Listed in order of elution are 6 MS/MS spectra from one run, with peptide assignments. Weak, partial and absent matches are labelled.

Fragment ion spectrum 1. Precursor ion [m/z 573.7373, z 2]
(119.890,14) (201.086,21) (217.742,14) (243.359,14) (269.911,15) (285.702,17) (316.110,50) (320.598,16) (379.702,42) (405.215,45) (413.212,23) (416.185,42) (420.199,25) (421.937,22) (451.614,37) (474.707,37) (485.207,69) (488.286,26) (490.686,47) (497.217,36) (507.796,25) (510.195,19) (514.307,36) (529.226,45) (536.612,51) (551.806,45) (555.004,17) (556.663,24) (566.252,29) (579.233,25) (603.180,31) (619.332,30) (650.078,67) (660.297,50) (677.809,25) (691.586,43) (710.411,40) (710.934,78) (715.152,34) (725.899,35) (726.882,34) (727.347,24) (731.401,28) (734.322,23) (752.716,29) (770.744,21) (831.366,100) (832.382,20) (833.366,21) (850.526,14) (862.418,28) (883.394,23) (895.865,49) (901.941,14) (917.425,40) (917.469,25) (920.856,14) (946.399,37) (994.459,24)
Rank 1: none found
Observed mass: 1145.460 Da

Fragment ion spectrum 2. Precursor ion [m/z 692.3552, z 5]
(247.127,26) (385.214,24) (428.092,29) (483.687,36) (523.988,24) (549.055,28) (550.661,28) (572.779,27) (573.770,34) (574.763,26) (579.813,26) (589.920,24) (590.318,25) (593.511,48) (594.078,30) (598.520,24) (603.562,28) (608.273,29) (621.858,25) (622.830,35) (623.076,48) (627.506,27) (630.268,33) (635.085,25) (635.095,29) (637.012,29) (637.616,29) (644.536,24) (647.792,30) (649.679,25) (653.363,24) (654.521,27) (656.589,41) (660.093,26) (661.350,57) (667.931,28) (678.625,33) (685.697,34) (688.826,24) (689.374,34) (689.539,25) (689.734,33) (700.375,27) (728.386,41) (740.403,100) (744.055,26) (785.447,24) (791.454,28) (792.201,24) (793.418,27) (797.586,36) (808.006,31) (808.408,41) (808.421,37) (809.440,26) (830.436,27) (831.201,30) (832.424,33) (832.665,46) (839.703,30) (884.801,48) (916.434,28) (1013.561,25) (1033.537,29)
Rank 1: none found
Observed mass: 3456.740 Da

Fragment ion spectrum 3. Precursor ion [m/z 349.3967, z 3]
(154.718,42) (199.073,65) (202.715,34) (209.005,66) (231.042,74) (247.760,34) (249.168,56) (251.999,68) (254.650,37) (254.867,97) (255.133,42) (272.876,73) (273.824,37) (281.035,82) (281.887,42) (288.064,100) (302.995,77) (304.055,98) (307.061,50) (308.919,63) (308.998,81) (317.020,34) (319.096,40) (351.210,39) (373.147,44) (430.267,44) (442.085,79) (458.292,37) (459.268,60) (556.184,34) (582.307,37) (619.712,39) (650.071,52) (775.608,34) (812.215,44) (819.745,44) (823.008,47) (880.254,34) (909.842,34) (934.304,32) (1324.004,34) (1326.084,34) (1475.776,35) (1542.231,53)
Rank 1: no reliable match
Observed mass: 1045.168 Da

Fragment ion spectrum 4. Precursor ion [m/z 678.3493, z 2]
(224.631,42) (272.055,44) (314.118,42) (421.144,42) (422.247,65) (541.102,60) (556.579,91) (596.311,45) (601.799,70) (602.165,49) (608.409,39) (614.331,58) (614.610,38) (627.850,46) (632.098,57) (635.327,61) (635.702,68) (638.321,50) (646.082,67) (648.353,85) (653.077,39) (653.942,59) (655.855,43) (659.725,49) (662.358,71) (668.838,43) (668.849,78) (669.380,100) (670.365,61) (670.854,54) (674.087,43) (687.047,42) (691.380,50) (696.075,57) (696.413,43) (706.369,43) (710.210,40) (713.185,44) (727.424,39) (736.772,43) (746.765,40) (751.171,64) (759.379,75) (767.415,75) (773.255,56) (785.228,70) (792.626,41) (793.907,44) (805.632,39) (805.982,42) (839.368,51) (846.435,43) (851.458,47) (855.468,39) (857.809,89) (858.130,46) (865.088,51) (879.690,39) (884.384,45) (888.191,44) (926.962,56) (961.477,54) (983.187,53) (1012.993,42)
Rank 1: unknown
Observed mass: 1354.684 Da

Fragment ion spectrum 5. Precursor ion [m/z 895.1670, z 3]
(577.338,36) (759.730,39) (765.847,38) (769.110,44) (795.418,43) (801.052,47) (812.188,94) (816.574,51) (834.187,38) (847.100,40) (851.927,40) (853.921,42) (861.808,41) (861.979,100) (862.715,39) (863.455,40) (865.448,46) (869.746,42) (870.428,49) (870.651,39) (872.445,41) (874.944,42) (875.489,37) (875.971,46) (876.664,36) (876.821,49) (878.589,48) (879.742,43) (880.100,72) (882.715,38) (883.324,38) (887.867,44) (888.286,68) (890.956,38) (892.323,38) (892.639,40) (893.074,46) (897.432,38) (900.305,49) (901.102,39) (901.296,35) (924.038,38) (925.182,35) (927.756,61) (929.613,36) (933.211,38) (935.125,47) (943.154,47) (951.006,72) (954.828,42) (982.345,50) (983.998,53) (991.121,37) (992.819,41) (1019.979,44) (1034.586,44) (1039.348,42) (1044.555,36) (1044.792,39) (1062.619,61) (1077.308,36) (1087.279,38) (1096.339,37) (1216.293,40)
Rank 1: unassigned
Observed mass: 2682.479 Da

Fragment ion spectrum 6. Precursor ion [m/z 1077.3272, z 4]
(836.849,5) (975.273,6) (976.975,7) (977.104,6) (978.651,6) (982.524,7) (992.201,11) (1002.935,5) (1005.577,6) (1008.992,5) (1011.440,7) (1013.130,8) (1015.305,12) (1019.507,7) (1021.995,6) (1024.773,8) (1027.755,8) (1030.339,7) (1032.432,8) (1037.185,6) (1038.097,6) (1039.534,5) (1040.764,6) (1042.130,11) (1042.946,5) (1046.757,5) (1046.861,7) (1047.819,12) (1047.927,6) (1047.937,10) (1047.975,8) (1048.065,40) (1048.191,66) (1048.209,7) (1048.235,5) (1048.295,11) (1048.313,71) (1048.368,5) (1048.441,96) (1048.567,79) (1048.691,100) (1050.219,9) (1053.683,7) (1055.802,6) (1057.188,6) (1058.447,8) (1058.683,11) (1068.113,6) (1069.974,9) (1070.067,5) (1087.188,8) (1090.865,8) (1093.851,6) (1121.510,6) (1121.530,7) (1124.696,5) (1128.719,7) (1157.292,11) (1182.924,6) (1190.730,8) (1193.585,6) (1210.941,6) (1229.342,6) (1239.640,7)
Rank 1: not identified
Observed mass: 4305.280 Da

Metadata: Species of origin: Mus musculus. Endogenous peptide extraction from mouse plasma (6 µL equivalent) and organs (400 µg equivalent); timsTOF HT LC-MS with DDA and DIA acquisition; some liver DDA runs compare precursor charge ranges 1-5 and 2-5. Sample conditions: material: muscle; extract: endogenous peptide extract. Measurement was carried out with no protease digestion. MS/MS acquired on timsTOF HT.